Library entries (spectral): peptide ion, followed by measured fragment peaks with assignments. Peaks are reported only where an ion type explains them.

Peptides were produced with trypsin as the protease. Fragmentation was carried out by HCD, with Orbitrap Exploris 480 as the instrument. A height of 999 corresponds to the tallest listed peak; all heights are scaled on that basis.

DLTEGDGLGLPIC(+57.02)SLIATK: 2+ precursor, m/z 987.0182
(147.112,77) <y1>
(201.123,129) <a2>
(229.117,175) <b2>
(248.159,111) <y2>
(286.140,52) <int(DGL)>
(288.118,51) <int(TEG)>
(312.155,120) <b3-18>
(319.195,186) <y3>
(330.165,73) <b3>
(403.145,41) <int(TEGD)>
(432.280,87) <y4>
(441.197,125) <b4-18>
(571.286,84) <int(PIC(+57.02)SL)>
(670.261,66) <b7-18>
(684.375,85) <int(PIC(+57.02)SLI)>
(688.275,118) <b7>
(783.351,109) <b8-18>
(792.429,110) <y7>
(801.358,83) <b8>
(840.367,84) <b9-18>
(858.381,100) <b9>
(953.447,89) <b10-18>
(971.457,82) <b10>
(978.498,58) <precursor-17(2+)>
(1002.558,999) <y9>
(1115.651,93) <y10>
(1172.664,629) <y11>
(1342.770,125) <y13>
(1457.798,85) <y14>
(1514.826,149) <y15>
Chance of being right: 99%

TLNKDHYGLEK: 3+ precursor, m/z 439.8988
(102.055,315) <immonium E>
(110.071,79) <immonium H>
(129.102,517) <y1-18>
(130.086,190) <y1-17>
(136.075,123) <immonium Y>
(143.117,72) <int(GL-28)>
(147.112,258) <y1>
(171.112,28) <int(GL)>
(187.144,999) <a2>
(215.123,302) <y4-17(2+)>
(243.145,46) <int(NK)>
(244.130,34) <int(KD)>
(258.145,65) <y2-18>
(276.154,72) <y2>
(311.172,22) <b3-18>
(329.182,36) <b3>
(355.188,35) <b6(2+)>
(358.173,26) <int(NKD)>
(373.694,28) <y6(2+)>
(406.216,63) <y10(3+)>
(431.208,27) <y7(2+)>
(433.894,122) <precursor-18(3+)>
(446.261,131) <y4>
(465.223,57) <b8(2+)>
(495.253,104) <y8(2+)>
(521.760,26) <b9(2+)>
(543.274,66) <y9-18(2+)>
(543.765,184) <y9-17(2+)>
(552.277,559) <y9(2+)>
(572.298,24) <b5>
(586.288,28) <b10(2+)>
(600.300,46) <y10-17(2+)>
(608.819,191) <y10(2+)>
(609.321,195) <y5>
(709.364,50) <b6>
(746.385,92) <y6>
(843.403,33) <y7-18>
(861.407,147) <y7>
(989.507,22) <y8>
Chance of being right: 99%

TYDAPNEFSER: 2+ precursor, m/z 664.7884
(102.055,37) <immonium E>
(136.075,102) <immonium Y>
(175.119,80) <y1>
(237.123,999) <a2>
(265.118,186) <b2>
(362.135,33) <b3-18>
(380.145,443) <b3>
(391.195,40) <y3>
(431.187,33) <y7-17(2+)>
(439.701,160) <y7(2+)>
(451.186,54) <b4>
(475.224,43) <y8(2+)>
(538.261,106) <y4>
(650.282,110) <y5-17>
(667.300,31) <y5>
(781.342,97) <y6>
(861.382,36) <y7-17>
(878.399,915) <y7>
(949.436,316) <y8>
(1064.464,687) <y9>
Chance of being right: 99%